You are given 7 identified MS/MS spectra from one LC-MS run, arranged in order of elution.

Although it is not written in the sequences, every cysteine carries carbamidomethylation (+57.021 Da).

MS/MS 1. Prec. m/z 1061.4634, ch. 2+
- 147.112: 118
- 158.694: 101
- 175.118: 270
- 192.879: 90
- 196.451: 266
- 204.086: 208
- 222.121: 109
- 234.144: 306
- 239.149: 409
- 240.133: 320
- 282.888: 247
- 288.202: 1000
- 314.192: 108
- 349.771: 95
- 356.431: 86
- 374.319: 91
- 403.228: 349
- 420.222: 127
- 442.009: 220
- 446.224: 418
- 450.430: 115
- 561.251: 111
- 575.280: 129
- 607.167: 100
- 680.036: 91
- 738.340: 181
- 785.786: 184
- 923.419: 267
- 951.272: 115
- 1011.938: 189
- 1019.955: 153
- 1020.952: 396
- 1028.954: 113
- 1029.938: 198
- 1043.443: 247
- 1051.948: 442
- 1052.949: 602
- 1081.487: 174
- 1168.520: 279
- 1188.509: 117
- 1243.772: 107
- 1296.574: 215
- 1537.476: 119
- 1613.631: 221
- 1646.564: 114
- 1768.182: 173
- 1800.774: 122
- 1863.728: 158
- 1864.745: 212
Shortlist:
#1 QKYEEM[Oxidation]QSSAGQYGDDLR selected as M+1 | 99%
Elemental formula: C87H133N25O35S | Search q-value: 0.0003 | Precursor neutral mass: 2120.912 Da (M+1 peak) | Residues the ladder does not order: Q1-K2, E4-M6, S9-A10, G11-Q12, G14-D15
Assignments: 175.12: y1, 239.15: b2-H2O, 240.13: b2-NH3, 288.20: y2, 403.23: y3, 420.22: b3, 575.28: y5, 738.34: y6, 923.42: y8, 1028.95: precursor-CH4SO++, 1051.95: precursor-H2O++, 1081.49: y10, 1168.52: y11, 1296.57: y12, 1864.75: y16

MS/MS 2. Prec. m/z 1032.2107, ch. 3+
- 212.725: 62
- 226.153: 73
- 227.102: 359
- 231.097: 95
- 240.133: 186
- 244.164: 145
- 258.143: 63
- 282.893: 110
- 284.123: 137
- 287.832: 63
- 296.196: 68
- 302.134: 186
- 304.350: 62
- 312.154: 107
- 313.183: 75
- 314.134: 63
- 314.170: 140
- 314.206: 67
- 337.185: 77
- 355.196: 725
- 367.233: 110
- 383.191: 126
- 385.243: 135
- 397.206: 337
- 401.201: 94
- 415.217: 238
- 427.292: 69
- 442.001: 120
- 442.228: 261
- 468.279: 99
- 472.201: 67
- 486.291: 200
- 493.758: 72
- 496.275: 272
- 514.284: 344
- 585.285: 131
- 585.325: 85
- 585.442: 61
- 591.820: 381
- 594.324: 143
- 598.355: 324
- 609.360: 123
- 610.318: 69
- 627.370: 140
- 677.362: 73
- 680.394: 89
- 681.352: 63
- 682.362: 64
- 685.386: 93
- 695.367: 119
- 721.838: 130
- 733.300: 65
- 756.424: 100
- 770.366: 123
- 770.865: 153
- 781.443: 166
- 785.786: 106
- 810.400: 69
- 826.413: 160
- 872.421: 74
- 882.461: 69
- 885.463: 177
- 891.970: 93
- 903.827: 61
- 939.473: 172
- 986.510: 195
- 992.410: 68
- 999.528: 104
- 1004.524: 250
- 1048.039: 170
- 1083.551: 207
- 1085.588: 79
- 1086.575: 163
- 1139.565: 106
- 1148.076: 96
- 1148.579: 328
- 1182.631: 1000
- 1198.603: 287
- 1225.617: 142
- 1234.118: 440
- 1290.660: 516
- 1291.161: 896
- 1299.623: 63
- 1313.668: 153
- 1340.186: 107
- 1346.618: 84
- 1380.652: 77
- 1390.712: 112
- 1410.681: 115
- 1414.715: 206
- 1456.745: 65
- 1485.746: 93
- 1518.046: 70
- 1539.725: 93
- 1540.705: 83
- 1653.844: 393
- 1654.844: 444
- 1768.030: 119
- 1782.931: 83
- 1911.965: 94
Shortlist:
#1 LAETVLATEASPEKPAATMPVTEASPEKPK selected as M+1 | 99%
Elemental formula: C135H225N33O47S | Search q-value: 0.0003 | Precursor neutral mass: 3093.610 Da (M+1 peak) | Residues the ladder does not order: L1-E3, P12-K14, P15-A16, P26-K28, P29-K30
Assignments: 226.15: y2-H2O, 227.10: int. PE, 231.10: int. ET, 240.13: int. PAA, 244.16: y2, 258.14: int. EK, 284.12: int. AET-H2O, 296.20: int. TVL-H2O, 302.13: int. AET, 314.13: int. SPE, 314.17: b3, 314.21: int. TVL, 337.19: int. PEK-H2O, 355.20: int. PEK, 385.24: int. TVLA, 397.21: b4-H2O, 401.20: int. AETV, 415.22: b4, 442.23: int. SPEK, 486.29: a5, 493.76: y9++, 496.28: b5-H2O, 514.28: b5, 585.29: int. PVTEAS, 591.82: y11++, 594.32: int. PEKPAA, 598.36: y5, 609.36: b6-H2O, 627.37: b6, 680.39: b7-H2O, 685.39: y6, 756.42: y7, 781.44: b8-H2O, 882.46: b18-NH3++, 885.46: y8, 986.51: y9, 999.53: b10, 1004.52: y19++, 1048.04: y20++, 1083.55: y21++, 1085.59: y10, 1086.58: b11, 1139.57: y22-NH3++, 1148.08: y22++, 1148.58: y22++ isotope, 1182.63: y11, 1198.60: y23++, 1225.62: y24-NH3++, 1234.12: y24++, 1290.66: y25++, 1291.16: y25++ isotope, 1313.67: y12, 1340.19: y26++, 1390.71: y27++, 1414.72: y13, 1485.75: y14, 1653.84: y16, 1654.84: y16 isotope, 1911.97: b19

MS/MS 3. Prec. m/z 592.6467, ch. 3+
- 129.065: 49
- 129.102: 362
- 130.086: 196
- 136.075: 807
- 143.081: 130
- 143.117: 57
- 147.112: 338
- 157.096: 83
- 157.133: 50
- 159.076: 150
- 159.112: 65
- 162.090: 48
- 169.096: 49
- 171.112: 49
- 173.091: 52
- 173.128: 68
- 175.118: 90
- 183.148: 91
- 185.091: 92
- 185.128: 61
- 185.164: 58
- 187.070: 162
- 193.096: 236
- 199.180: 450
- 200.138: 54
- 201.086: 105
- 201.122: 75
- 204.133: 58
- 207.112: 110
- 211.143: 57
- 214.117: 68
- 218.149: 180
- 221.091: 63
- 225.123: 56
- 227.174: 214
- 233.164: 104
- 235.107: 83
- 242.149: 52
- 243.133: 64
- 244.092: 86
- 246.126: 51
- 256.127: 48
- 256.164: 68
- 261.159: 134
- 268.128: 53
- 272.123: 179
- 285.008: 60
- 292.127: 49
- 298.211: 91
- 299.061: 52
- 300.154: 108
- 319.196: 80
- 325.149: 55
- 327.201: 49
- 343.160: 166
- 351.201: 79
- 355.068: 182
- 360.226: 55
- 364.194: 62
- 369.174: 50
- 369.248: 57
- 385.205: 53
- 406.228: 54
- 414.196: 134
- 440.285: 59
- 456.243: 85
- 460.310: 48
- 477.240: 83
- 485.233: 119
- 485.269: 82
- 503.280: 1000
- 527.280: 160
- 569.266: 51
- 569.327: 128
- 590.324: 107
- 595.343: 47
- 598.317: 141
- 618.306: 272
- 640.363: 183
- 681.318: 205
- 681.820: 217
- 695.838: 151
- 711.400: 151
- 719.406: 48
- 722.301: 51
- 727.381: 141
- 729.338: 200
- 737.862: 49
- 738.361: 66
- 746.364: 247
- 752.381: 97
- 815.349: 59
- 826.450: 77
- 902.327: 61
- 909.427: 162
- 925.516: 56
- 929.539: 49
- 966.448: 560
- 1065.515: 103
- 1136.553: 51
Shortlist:
#1 LLAAEAAAVGYQDPSTAK | 99%
Elemental formula: C78H126N20O27 | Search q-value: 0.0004 | Precursor neutral mass: 1774.918 Da | Residues the ladder does not order: E5-A6
Assignments: 129.10: y1-H2O, 130.09: y1-NH3, 136.08: imm Y, 143.08: int. AA, 143.12: int. AV-CO, 147.11: y1, 157.10: int. VG, 157.13: int. LA-CO, 171.11: int. AV, 173.09: int. TA, 185.09: int. PS, 185.13: int. LA, 193.10: int. GY-CO, 199.18: a2, 200.14: y2-H2O, 201.09: int. AE, 201.12: y2-NH3, 214.12: int. AAA, 218.15: y2, 221.09: int. GY, 227.17: b2, 242.15: int. AAV, 244.09: int. QD, 256.16: int. LAA, 272.12: int. AAE, 292.13: int. YQ, 298.21: b3, 319.20: y3, 343.16: int. AAEA, 369.25: b4, 385.21: int. LAAE, 406.23: y4, 485.27: y5-H2O, 503.28: y5, 569.33: b6, 618.31: y6, 640.36: b7, 711.40: b8, 729.34: y7-NH3, 746.36: y7, 909.43: y8, 966.45: y9, 1065.52: y10, 1136.55: y11

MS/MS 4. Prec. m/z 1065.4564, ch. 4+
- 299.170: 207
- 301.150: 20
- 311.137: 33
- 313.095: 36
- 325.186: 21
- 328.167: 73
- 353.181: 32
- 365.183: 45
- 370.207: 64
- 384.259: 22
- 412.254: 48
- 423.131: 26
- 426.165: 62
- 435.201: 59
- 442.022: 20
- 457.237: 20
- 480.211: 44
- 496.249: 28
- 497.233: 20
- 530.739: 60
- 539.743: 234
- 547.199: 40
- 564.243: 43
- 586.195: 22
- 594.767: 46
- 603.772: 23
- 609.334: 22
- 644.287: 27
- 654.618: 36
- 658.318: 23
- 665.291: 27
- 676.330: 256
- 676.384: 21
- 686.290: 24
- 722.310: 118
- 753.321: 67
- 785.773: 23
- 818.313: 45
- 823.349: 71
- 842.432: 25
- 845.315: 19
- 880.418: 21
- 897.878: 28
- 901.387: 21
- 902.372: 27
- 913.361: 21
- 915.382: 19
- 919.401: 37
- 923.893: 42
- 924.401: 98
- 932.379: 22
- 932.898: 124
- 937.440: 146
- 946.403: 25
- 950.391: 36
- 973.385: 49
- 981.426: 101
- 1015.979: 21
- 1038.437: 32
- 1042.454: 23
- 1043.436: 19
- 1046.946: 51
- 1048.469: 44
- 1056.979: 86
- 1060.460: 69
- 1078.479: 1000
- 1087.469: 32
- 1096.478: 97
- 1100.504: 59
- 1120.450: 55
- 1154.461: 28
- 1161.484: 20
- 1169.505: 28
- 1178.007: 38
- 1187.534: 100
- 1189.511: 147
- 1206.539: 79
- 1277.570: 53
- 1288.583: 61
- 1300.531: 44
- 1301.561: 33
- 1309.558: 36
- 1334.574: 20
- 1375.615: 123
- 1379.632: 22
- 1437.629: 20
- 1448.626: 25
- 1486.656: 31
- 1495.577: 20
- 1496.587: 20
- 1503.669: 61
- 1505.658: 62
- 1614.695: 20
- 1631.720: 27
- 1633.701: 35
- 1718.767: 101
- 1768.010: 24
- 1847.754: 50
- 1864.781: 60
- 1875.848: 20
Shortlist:
#1 QGALSCSGGTKPSSPSCMAPM[Oxidation]VYFDCSTAQPGTTGTECQK selected as M+1 | 85%
#2 another sequence or form | 15%
Elemental formula: C172H273N49O65S6 | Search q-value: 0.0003 | Precursor neutral mass: 4257.796 Da (M+1 peak) | Residues the ladder does not order: Q1-A3, C6-T10, K11-A19, P20-T28, C38-K40
Assignments: 301.15: int. TAQ, 311.14: int. YF, 353.18: b4-NH3, 370.21: b4, 423.13: int. FDC, 426.17: int. YFD, 435.20: y3, 457.24: b5, 530.74: y10-H2O++, 539.74: y10++, 547.20: int. PSCMA, 564.24: y4, 586.20: int. YFDC, 594.77: y11-H2O++, 603.77: y11++, 665.29: y5, 686.29: b7-H2O, 722.31: y6, 823.35: y7, 901.39: b10-H2O, 902.37: b10-NH3, 919.40: b10, 923.89: b19-H2O++, 924.40: y8, 932.90: b19++, 981.43: y9, 1060.46: y10-H2O, 1078.48: y10, 1189.51: y11-NH3, 1206.54: y11, 1277.57: y12, 1301.56: b14-NH3, 1334.57: y37+++, 1448.63: y14-NH3, 1847.75: b36++, 1864.78: b19

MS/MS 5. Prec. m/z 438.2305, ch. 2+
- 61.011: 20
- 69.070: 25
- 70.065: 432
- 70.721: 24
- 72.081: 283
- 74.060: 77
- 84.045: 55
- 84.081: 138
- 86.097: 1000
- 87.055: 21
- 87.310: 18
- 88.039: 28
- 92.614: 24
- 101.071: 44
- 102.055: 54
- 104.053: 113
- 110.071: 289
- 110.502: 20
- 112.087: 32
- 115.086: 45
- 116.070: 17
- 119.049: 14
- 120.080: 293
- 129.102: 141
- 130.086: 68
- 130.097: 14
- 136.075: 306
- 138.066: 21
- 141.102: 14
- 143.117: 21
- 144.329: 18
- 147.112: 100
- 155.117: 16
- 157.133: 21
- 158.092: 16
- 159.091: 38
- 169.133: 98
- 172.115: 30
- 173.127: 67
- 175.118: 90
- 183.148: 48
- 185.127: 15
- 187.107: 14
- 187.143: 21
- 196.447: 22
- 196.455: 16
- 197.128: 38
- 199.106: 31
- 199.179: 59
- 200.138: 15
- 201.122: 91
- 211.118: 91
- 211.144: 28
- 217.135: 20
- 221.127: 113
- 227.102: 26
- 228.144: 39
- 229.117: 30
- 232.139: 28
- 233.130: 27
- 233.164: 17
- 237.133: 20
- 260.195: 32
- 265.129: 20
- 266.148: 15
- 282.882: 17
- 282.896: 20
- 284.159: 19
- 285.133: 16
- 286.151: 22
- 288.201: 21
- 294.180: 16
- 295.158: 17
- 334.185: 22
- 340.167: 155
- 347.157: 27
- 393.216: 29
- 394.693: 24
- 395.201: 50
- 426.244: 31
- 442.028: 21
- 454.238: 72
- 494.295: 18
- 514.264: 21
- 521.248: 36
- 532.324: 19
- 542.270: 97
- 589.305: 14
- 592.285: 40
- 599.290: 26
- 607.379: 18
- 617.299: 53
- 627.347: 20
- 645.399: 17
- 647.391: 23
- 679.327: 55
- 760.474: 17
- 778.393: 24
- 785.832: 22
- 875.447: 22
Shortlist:
#1 PVHFYGR | 85%
#2 another sequence or form | 15%
Elemental formula: C42H58N12O9 | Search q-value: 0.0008 | Precursor neutral mass: 874.446 Da | Residues the ladder does not order: none
Assignments: 70.07: imm P, 72.08: imm V, 110.07: imm H, 112.09: imm R-NH3, 120.08: imm F, 136.08: imm Y, 158.09: y1-NH3, 169.13: a2, 175.12: y1, 197.13: b2, 232.14: y2, 334.19: b3, 340.17: y5++, 395.20: y3, 542.27: y4, 679.33: y5, 778.39: y6, 875.45: precursor

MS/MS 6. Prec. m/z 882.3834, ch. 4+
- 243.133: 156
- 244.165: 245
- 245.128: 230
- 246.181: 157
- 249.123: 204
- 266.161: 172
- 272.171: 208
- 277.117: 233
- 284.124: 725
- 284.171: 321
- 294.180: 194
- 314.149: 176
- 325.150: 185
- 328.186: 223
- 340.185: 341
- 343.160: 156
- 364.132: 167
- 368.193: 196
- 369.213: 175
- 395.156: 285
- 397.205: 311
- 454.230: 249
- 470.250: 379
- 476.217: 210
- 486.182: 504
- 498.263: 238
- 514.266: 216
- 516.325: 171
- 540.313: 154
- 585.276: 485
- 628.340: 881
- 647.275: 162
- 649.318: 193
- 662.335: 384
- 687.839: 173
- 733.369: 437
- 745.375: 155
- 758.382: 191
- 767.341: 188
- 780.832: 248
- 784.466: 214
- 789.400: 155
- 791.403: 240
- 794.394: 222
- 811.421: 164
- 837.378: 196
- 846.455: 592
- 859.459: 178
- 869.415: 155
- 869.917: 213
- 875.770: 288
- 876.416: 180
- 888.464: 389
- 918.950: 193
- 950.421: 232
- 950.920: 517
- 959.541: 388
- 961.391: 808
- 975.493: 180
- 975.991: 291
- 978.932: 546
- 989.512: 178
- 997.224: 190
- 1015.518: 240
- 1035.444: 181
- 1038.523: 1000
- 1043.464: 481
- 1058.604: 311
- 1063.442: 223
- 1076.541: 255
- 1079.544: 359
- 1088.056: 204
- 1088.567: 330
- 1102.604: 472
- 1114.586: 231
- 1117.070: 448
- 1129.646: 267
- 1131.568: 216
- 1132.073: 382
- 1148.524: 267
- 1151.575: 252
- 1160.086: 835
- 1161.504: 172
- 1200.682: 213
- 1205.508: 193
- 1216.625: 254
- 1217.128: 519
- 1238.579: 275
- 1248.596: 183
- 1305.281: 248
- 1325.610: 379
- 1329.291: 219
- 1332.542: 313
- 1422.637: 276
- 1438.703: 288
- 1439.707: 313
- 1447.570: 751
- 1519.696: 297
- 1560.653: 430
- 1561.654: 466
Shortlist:
#1 MKSEPDASDPFSFEGPEIIDCEGCQIDWHK selected as M+2 | 90%
Elemental formula: C152H222N38O53S3 | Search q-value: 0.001 | Precursor neutral mass: 3525.504 Da (M+2 peak) | Residues the ladder does not order: M1-E4, P5-D9, P10-F11, S12-E14, P16-E17, C21-E22, G23-I26, H29-K30
Assignments: 266.16: y2-H2O, 284.17: y2, 470.25: y3, 476.22: b4, 585.28: y4, 780.83: y12++, 837.38: y13++, 950.42: y15++, 950.92: y15++ isotope, 961.39: b9, 978.93: y16++, 1043.46: y8, 1205.51: b11, 1332.54: y10, 1447.57: y11, 1560.65: y12, 1561.65: y12 isotope

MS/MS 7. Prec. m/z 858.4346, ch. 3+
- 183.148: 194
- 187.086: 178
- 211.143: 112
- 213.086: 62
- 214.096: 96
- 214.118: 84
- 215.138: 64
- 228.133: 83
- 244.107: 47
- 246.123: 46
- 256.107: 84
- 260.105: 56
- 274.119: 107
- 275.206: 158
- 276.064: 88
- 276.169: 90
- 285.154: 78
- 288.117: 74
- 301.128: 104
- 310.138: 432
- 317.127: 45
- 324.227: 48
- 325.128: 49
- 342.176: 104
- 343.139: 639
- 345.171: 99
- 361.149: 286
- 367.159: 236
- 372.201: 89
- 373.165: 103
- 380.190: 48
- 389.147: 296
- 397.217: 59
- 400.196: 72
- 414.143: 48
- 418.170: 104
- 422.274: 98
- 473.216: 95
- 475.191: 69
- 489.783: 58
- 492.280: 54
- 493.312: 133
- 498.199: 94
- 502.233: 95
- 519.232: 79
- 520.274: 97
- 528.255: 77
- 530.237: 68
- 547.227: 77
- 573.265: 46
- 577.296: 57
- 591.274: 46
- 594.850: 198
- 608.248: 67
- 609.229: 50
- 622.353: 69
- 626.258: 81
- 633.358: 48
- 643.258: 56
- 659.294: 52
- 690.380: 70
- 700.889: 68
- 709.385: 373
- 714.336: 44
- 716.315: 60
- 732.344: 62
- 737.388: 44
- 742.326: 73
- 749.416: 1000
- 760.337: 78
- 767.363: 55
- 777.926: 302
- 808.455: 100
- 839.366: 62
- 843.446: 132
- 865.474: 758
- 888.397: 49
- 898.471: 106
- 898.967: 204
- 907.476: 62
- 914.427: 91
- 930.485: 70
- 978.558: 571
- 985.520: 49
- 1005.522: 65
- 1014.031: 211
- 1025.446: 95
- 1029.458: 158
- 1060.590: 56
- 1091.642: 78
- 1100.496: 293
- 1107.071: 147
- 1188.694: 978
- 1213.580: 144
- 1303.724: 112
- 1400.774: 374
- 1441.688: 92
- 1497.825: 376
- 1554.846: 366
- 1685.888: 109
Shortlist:
#1 SSWWGGVQMGPPDPILGVSEAFKK | 99%
Elemental formula: C119H177N29O33S | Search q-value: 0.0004 | Precursor neutral mass: 2572.282 Da | Residues the ladder does not order: S1-W3, G6-V7
Assignments: 183.15: int. PI-CO, 211.14: int. PI, 213.09: int. PD, 214.12: int. GGV, 228.13: int. VQ, 244.11: int. WG, 246.12: int. SW-CO, 256.11: int. SW-H2O, 260.11: int. QM, 274.12: int. SW, 275.21: y2, 276.17: int. FK, 285.15: int. GVQ, 288.12: int. SEA, 301.13: int. WGG, 310.14: int. PPD, 317.13: int. QMG, 324.23: int. PIL, 342.18: int. GGVQ, 343.14: b3-H2O, 345.17: int. WW-CO, 361.15: b3, 367.16: int. GPPD, 373.17: int. WW, 400.20: int. WGGV, 422.27: y3, 489.78: y9++, 493.31: y4, 519.23: a4, 520.27: int. PPDPI, 547.23: b4, 594.85: y11++, 622.35: y5, 633.36: int. PPDPIL, 643.26: b6-H2O, 700.89: y13++, 709.39: y6, 732.34: a7, 742.33: b7-H2O, 749.42: y14++, 760.34: b7, 777.93: y15++, 808.46: y7, 843.45: y16++, 865.47: y8, 888.40: b8, 898.47: y17-H2O++, 898.97: y17-NH3++, 907.48: y17++, 978.56: y9, 985.52: y19++, 1005.52: y20-NH3++, 1014.03: y20++, 1091.64: y10, 1107.07: y21++, 1188.69: y11, 1303.72: y12, 1400.77: y13, 1497.83: y14, 1554.85: y15, 1685.89: y16

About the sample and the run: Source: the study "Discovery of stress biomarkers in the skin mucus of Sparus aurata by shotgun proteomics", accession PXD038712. Biological source: Sparus aurata. Experimental condition: material: skin mucus; treatment: hypoxia. The digestion used trypsin. The measurements were made on Q Exactive.